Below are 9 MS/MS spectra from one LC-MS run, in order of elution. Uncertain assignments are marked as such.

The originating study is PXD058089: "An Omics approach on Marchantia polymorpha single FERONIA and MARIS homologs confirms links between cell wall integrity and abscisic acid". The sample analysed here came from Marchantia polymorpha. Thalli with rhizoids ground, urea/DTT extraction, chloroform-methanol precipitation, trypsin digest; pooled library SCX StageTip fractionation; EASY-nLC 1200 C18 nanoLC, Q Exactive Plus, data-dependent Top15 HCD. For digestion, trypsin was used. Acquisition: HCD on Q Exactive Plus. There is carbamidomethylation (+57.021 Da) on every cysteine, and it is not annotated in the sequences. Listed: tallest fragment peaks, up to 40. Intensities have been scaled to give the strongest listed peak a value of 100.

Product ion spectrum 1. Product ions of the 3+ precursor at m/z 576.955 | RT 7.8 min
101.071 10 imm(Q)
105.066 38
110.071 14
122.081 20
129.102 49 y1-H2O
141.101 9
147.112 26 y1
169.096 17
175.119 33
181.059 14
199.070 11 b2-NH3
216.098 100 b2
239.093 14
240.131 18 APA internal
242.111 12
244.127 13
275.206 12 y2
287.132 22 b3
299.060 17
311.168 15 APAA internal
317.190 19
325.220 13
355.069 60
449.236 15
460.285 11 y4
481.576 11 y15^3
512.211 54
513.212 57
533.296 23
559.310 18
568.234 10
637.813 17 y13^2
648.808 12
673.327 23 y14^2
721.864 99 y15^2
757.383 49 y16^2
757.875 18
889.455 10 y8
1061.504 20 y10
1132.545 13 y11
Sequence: SQAPAAAAGN[+0.9840]GEKDQGKK
How sure: high
Molecular formula: C70H117N23O28
Calculated mass: 1727.8438 Da
Precursor neutral mass: 1727.843 Da

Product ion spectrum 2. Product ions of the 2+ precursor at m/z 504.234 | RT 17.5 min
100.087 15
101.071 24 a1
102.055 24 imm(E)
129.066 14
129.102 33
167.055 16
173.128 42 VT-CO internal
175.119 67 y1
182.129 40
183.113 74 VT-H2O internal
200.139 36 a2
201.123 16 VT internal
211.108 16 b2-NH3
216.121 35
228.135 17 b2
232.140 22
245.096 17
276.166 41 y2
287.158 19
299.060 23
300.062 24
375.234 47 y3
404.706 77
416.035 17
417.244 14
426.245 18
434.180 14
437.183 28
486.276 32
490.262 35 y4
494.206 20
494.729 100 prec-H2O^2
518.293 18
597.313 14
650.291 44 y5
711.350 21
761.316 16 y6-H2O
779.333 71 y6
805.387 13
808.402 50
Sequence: QVECDVTR via the M+1 peak
How sure: very high
Molecular formula: C39H67N13O16S
Calculated mass: 1005.4549 Da
Precursor neutral mass: 1006.453 Da (M+1 peak)

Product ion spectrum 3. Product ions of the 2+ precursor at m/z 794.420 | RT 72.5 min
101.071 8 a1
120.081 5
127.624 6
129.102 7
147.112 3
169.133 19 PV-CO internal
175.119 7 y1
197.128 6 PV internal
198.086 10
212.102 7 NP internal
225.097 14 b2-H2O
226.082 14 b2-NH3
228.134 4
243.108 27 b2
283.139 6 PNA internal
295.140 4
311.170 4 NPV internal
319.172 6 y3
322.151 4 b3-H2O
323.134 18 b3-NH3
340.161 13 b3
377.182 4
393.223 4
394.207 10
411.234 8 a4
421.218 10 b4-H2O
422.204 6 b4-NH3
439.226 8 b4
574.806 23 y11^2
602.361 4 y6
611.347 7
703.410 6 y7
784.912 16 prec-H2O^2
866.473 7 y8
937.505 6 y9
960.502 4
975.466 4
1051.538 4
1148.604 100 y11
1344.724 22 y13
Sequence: QNPVPNAYTLAVSGR via the M+1 peak
How sure: very high
Molecular formula: C69H111N21O22
Calculated mass: 1585.8213 Da
Precursor neutral mass: 1586.825 Da (M+1 peak)

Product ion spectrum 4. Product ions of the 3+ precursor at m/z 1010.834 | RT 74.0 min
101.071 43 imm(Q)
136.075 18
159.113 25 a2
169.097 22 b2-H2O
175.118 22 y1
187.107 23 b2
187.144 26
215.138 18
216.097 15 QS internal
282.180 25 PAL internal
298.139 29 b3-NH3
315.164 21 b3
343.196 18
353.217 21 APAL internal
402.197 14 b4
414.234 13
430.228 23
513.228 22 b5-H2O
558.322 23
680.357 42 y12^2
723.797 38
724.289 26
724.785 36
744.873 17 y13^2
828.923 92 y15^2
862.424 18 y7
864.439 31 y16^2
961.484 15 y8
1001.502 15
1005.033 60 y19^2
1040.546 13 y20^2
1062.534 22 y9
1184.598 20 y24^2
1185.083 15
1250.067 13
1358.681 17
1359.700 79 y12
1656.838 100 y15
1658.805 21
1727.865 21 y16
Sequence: SVQSEMGGSSAPALAPAEPTVTVETEEAKR via the M+1 peak
How sure: high
Molecular formula: C126H209N35O49S
Calculated mass: 3028.4659 Da
Protein: Nuclear/nucleolar GTPase 2 (AXG93_4343s1040, A0A176VU66)
Precursor neutral mass: 3029.480 Da (M+1 peak)

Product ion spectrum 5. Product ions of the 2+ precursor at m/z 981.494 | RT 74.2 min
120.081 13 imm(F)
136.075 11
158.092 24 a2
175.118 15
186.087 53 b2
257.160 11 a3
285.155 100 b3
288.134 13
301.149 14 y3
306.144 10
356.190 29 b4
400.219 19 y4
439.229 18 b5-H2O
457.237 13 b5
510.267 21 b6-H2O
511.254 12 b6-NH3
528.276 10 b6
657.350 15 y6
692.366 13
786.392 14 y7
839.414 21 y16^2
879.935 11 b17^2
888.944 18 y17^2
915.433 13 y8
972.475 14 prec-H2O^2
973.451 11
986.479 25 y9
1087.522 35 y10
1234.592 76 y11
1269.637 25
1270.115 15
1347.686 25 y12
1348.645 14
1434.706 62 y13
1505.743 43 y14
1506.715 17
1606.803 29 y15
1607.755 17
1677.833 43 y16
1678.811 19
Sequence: NAVATASIFTAEEKEVN[-17.0265]GK
How sure: moderate
Precursor neutral mass: 1960.973 Da

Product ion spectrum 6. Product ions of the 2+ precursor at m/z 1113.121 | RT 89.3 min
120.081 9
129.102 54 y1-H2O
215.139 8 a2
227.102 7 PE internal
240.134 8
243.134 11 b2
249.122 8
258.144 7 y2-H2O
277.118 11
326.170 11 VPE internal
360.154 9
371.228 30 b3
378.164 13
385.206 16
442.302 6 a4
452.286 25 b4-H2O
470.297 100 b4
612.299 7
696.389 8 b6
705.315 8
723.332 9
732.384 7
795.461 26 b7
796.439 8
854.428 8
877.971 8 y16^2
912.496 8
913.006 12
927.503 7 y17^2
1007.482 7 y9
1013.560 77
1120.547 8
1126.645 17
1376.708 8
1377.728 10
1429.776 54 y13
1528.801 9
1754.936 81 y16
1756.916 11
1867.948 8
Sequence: IEKVPEVPLVLSDTVESIEK via the M+1 peak
How sure: high
Molecular formula: C100H170N22O34
Calculated mass: 2223.2250 Da
Protein: Large ribosomal subunit protein uL4 C-terminal domain-containing protein (AXG93_2779s1090, A0A176W4M1)
Precursor neutral mass: 2224.227 Da (M+1 peak)

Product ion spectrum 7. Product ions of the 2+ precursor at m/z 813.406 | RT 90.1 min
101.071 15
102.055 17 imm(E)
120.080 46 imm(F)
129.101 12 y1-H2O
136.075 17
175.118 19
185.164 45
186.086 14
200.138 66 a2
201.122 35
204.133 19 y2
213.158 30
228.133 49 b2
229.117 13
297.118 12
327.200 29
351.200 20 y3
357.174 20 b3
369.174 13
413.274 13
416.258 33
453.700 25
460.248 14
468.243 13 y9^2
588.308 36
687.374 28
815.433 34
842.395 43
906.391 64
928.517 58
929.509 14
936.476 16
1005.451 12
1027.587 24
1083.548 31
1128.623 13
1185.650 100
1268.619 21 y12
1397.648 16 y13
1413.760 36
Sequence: NLEN[+0.9840]AFEDGGLLFGK via the M+1 peak
How sure: low
Other possibilities: NLENAFEDGGLLFGK via the M+2 peak (very low)
A deamidated peptide is hard to tell from a heavier isotope of the unmodified one.
Precursor neutral mass: 1624.797 Da (M+1 peak)

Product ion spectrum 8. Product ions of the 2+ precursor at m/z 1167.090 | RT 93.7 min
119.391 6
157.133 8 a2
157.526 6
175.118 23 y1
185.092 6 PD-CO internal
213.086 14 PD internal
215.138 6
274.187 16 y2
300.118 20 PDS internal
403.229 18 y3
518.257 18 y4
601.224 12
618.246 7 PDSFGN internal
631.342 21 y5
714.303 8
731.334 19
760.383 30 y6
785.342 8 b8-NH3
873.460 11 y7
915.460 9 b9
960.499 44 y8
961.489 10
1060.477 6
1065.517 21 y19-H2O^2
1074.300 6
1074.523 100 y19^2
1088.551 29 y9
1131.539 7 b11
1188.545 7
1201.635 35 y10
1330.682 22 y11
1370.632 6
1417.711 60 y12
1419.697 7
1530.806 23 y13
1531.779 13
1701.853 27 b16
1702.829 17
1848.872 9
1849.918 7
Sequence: ALPDSFGNLSELQSLEIDEVR via the M+1 peak
How sure: very high
Molecular formula: C101H162N26O37
Calculated mass: 2331.1594 Da
Protein: Disease resistance R13L4/SHOC-2-like LRR domain-containing protein (MARPO_0107s0022, A0A2R6WD38)
Precursor neutral mass: 2332.165 Da (M+1 peak)

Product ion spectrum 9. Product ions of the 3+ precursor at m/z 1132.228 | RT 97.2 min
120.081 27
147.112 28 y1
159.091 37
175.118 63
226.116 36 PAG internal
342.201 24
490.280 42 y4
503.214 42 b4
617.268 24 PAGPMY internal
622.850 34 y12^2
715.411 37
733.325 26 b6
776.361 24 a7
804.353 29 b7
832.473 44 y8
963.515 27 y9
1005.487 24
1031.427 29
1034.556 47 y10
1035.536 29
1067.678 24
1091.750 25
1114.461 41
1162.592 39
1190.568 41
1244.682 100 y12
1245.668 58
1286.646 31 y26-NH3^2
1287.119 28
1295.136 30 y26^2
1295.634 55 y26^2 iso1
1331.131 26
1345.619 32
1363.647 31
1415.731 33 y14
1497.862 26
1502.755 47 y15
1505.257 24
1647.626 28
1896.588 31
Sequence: EIMEMVAPAGPMYQAGTLSGNPLAMTAGIETLK via the M+2 peak
How sure: high
Molecular formula: C147H242N36O47S4
Calculated mass: 3391.6536 Da
Protein: glutamate-1-semialdehyde 2,1-aminomutase (MARPO_0094s0038, A0A2R6WG96)
Precursor neutral mass: 3393.662 Da (M+2 peak)